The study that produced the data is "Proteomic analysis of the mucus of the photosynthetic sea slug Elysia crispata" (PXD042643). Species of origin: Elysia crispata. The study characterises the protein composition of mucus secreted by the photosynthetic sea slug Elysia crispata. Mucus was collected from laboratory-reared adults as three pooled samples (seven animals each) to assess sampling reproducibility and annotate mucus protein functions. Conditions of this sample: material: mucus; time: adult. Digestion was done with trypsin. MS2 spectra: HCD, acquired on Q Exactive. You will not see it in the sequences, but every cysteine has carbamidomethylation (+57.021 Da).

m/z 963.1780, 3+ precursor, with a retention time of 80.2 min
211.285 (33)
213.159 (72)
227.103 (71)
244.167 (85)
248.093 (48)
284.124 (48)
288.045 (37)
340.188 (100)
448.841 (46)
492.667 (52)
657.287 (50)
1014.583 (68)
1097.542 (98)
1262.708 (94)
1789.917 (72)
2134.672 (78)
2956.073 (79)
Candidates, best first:
1. VIFGPELVMLGPDEQFTQLSLSGGKPK	low
Neutral mass: 2886.512 Da
Peak labels:
211.285 (33) [?]
213.159 (72) [b(2)]
227.103 (71) [?]
244.167 (85) [y(2)]
248.093 (48) [?]
284.124 (48) [int GPE]
288.045 (37) [?]
340.188 (100) [int PEL]
448.841 (46) [?]
492.667 (52) [?]
657.287 (50) [?]
1014.583 (68) [y(10)]
1097.542 (98) [?]
1262.708 (94) [y(12)]
1789.917 (72) [?]
2134.672 (78) [?]
2956.073 (79) [?]